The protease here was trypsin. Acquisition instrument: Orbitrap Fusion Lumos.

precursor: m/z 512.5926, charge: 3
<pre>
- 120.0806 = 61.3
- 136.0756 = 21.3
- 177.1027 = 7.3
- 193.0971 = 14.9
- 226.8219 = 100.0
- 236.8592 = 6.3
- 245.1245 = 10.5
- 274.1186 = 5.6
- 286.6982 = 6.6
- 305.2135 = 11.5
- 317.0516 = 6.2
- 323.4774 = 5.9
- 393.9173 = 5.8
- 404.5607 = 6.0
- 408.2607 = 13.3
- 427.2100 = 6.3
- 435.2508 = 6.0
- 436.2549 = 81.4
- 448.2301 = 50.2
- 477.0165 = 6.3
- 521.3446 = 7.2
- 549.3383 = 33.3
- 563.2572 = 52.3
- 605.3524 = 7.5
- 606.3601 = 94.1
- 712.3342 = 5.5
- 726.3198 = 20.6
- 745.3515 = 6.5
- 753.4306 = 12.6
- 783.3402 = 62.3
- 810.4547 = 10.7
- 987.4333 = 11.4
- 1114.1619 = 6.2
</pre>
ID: [+304.2071]-MLGFGYDWSR (99%)
Precursor mass error: -0.2 ppm
Share of listed intensity explained: 73%
Bond coverage: 7 of 9
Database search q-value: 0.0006
Precursor neutral mass: 1534.756 Da
Order not fixed by the main ion series: W8-R10
Peak labels: 606.3601 (b3); 436.2549 (b1); 783.3402 (y6); 120.0806 (imm F); 563.2572 (y4); 448.2301 (y3); 549.3383 (b2); 136.0756 (imm Y); 726.3198 (y5); 408.2607 (a1); 753.4306 (b4); 305.2135 (whole tag); 987.4333 (y8); 810.4547 (b5); 245.1245 (y2-NH3); 521.3446 (a2); 274.1186 (int WS)